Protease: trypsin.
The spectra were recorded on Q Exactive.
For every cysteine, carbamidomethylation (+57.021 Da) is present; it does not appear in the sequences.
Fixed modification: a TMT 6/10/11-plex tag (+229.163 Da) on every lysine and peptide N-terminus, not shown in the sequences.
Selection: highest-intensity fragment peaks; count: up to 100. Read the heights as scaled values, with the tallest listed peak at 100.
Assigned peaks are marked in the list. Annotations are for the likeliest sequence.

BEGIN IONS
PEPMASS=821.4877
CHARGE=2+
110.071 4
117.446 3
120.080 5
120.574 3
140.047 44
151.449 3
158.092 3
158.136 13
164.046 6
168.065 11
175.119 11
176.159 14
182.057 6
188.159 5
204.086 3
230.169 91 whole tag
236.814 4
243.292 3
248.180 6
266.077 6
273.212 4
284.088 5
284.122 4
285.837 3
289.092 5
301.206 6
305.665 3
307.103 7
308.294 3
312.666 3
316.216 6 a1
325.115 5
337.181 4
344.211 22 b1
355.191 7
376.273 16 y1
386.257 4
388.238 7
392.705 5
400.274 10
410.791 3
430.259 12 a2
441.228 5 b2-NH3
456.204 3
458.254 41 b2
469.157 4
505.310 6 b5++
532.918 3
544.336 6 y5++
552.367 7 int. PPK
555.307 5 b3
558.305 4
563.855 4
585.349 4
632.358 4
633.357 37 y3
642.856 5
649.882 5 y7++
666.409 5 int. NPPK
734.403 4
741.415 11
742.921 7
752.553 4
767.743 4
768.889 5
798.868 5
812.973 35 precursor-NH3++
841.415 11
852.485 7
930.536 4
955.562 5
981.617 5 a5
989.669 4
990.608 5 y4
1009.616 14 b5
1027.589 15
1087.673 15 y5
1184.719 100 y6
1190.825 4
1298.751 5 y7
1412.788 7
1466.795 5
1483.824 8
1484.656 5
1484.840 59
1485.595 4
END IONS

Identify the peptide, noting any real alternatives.
NNPPKPCK (confidence 98%)

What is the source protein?
Elongation factor 1-alpha (NEMVEDRAFT_v1g247215, A7SSW8), residues 337 to 344; it is shared, with other genes numbering 1.

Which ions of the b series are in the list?
b1, b2, b3 and b5.

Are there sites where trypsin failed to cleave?
It has none.